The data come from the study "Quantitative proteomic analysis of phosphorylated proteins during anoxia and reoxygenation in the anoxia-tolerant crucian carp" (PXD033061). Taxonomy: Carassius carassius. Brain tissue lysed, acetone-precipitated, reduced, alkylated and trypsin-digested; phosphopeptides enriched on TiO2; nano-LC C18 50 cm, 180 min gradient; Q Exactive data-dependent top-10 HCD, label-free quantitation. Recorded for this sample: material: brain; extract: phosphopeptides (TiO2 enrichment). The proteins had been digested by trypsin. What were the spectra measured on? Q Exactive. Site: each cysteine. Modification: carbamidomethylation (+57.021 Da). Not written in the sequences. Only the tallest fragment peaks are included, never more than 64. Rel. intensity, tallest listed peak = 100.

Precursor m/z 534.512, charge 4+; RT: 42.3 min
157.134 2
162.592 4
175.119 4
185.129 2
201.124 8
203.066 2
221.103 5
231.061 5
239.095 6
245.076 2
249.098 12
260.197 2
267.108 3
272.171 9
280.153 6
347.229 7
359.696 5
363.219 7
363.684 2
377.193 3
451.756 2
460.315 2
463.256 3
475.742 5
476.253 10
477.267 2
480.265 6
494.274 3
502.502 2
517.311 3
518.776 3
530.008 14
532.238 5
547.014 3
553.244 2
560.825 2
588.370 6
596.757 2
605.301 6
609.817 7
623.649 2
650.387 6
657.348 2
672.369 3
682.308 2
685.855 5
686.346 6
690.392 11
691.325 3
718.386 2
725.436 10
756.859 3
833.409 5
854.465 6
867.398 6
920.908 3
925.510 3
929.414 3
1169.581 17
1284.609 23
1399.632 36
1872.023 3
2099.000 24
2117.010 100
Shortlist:
1. EHKVELDDDEAEHQLSLK - almost certain
From protein: Nucleophosmin (LOC113045126, A0A6P6JMQ6)
Peaks accounted for:
157.134 2 none
162.592 4 none
175.119 4 none
185.129 2 none
201.124 8 LS internal
203.066 2 DD-28 internal
221.103 5 none
231.061 5 DD internal
239.095 6 none
245.076 2 DE internal
249.098 12 b2-18
260.197 2 y2
267.108 3 b2
272.171 9 none
280.153 6 none
347.229 7 y3
359.696 5 b6-18^2
363.219 7 y6^2
363.684 2 none
377.193 3 b3-18
451.756 2 none
460.315 2 y4
463.256 3 y8^2
475.742 5 none
476.253 10 b4-18
477.267 2 none
480.265 6 none
494.274 3 b4
502.502 2 none
517.311 3 none
518.776 3 y9-18^2
530.008 14 precursor-18^4
532.238 5 b9-18^2
547.014 3 none
553.244 2 none
560.825 2 none
588.370 6 y5
596.757 2 b10-18^2
605.301 6 b5-18
609.817 7 none
623.649 2 y16^3
650.387 6 none
657.348 2 none
672.369 3 none
682.308 2 none
685.855 5 none
686.346 6 none
690.392 11 none
691.325 3 y12-18^2
718.386 2 b6-18
725.436 10 y6
756.859 3 y13^2
833.409 5 b7-18
854.465 6 y7
867.398 6 none
920.908 3 none
925.510 3 y8
929.414 3 b16-18^2
1169.581 17 y10
1284.609 23 y11
1399.632 36 y12
1872.023 3 none
2099.000 24 none
2117.010 100 none